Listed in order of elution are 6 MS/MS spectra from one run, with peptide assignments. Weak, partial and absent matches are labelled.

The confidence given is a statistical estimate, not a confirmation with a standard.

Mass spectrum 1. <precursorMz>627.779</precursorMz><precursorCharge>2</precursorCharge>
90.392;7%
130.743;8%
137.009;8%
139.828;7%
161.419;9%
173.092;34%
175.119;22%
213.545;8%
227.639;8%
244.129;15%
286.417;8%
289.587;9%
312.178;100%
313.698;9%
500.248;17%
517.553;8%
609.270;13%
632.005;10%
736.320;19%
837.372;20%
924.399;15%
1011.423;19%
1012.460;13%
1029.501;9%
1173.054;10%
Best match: TAASSTSSSNAN(deam)R
How sure: 70%
Alternative assignments: TAASSTSSSN(deam)ANR - 25%
Localization is not certain.
Fragment assignments under the best match: 175.119 = y1; 736.320 = y7; 837.372 = y8; 924.399 = y9; 1011.423 = y10; 173.092 = b2; 244.129 = b3

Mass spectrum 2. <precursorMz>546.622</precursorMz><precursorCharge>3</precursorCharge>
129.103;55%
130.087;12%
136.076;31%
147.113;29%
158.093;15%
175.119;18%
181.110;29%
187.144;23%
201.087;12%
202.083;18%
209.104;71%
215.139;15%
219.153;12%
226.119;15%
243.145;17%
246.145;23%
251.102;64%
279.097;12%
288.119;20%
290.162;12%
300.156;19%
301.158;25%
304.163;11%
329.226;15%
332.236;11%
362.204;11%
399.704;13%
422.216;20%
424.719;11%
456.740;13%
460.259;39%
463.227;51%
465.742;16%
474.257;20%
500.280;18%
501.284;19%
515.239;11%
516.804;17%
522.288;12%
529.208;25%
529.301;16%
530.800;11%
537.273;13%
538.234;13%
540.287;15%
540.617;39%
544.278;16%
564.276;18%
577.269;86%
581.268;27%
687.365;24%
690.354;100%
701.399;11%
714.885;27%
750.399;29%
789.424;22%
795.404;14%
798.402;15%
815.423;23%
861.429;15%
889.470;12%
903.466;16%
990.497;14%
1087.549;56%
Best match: HAVNKPSNVLNSSNR via the M+1 peak
How sure: 99%
Modifications: none | Explained intensity: 49% | Bond coverage: 11 of 14 | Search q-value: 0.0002
Fragment assignments: 175.119 = y1; 463.227 = y4; 577.269 = y5; 690.354 = y6; 789.424 = y7; 903.466 = y8; 990.497 = y9; 1087.549 = y10; 544.278 = y10++; 714.885 = y13++; 750.399 = y14++; 209.104 = b2; 422.216 = b4; 424.719 = b8++; 474.257 = b9++; 530.800 = b10++; 158.093 = y1-NH3; 290.162 = b3-H2O; 465.742 = b9-NH3++; 522.288 = b10-NH3++; 181.110 = a2; 540.287 = precursor-H2O+++; 540.617 = precursor-NH3+++; 202.083 = internal-SN; 243.145 = internal-NK

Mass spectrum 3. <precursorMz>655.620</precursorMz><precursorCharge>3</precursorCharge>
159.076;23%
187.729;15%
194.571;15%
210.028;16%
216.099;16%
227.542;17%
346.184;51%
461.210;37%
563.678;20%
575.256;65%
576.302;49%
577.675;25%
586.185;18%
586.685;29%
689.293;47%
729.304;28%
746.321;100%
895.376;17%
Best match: ASNSSVHSFSSQGNNN(deam)GGGR
How sure: 90%
Modifications: deamidation on N16 | Explained intensity: 65% | Bond coverage: 6 of 19 | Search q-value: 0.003
Fragment assignments: 346.184 = y4; 461.210 = y5; 575.256 = y6; 689.293 = y7; 746.321 = y8; 159.076 = b2; 729.304 = y8-NH3; 895.376 = y18-NH3++; 216.099 = internal-SQ

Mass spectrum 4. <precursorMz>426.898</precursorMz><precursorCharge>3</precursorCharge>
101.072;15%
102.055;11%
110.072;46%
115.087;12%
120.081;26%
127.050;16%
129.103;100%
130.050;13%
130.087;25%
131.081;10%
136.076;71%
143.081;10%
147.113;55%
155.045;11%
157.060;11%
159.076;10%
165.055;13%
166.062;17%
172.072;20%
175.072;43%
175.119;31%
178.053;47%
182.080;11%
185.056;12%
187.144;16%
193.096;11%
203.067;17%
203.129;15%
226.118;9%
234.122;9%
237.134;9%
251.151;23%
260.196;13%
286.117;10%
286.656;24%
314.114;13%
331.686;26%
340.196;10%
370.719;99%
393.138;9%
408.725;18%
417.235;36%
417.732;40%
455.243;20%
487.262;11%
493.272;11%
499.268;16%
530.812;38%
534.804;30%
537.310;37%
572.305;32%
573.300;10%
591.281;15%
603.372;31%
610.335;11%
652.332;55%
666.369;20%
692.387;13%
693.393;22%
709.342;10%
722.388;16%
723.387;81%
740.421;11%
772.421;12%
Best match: GNVVHSLPQ(deam)QAK
How sure: 40%
Alternative assignments: GNVVHSLPQQ(deam)AK - 35%; something else - 25%
Localization is not certain.
Fragment assignments under the best match: 147.113 = y1; 572.305 = y5; 286.656 = y5++; 772.421 = y7; 455.243 = y8++; 172.072 = b2; 129.103 = y1-H2O; 130.087 = y1-NH3; 155.045 = b2-NH3; 101.072 = imm. Q; 110.072 = imm. H

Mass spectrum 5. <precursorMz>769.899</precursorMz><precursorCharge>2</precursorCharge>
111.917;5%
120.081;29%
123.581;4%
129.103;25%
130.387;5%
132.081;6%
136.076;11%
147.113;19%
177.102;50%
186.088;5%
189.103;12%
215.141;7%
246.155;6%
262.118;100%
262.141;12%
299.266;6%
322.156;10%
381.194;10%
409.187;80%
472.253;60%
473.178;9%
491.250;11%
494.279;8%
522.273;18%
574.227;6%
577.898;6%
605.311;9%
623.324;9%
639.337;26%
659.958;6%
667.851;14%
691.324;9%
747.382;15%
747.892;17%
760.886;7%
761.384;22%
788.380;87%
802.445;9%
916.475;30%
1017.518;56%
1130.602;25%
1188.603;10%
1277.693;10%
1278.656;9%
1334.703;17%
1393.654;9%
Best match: (cam)-FGFITKPAETQDK
How sure: 90%
Modifications: carbamidomethylation on the N-terminus | Explained intensity: 75% | Bond coverage: 10 of 12 | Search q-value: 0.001
Fragment assignments: 147.113 = y1; 262.141 = y2; 491.250 = y4; 691.324 = y6; 788.380 = y7; 916.475 = y8; 1017.518 = y9; 1130.602 = y10; 1277.693 = y11; 1334.703 = y12; 667.851 = y12++; 262.118 = b2; 409.187 = b3; 522.273 = b4; 623.324 = b5; 639.337 = b11++; 129.103 = y1-H2O; 605.311 = b5-H2O; 177.102 = a1; 381.194 = a3; 494.279 = a4; 760.886 = precursor-H2O++; 761.384 = precursor-NH3++; 215.141 = internal-IT; 120.081 = imm. F

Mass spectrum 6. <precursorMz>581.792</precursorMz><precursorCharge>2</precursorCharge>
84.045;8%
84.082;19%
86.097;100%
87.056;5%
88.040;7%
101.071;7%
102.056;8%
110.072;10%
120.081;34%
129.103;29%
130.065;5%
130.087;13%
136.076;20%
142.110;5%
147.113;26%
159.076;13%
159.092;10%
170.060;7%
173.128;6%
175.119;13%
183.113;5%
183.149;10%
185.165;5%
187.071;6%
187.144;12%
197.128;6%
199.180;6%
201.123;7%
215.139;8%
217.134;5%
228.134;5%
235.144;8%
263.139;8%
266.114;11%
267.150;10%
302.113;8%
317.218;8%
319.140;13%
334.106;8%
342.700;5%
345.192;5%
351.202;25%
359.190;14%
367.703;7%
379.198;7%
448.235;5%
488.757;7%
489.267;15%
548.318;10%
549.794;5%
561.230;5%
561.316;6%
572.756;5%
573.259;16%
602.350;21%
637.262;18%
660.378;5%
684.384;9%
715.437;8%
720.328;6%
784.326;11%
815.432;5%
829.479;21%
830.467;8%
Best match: DAM(ox)NLLD(cam)GIK
How sure: 75%
Alternative assignments: something else - 25%
Fragment assignments: 147.113 = y1; 317.218 = y3; 489.267 = y4; 602.350 = y5; 715.437 = y6; 829.479 = y7; 488.757 = y8++; 187.071 = b2; 334.106 = b3; 561.230 = b5; 129.103 = y1-H2O; 130.087 = y1-NH3; 88.040 = a1; 159.076 = a2; 549.794 = precursor-CH4SO++; 84.082 = imm. K-NH3; 86.097 = imm. L/I; 87.056 = imm. N

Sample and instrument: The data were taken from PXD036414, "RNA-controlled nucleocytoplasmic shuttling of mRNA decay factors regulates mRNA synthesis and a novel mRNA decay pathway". Sample origin: Saccharomyces cerevisiae. The study asks how nucleocytoplasmic shuttling of the yeast mRNA decay factor Xrn1, imported by the karyopherin Kap120 through two nuclear localization sequences, controls mRNA synthesis and decay. Proteomics runs profile the interactome of FLAG-tagged Xrn1 purified from yeast. Experimental condition: treatment: anti-FLAG pull-down (bait Xrn1-FLAG); extract: SDS-PAGE in-gel tryptic digest. For digestion, trypsin was used. The peptide ions were fragmented by HCD; the mass spectrometer was Q Exactive.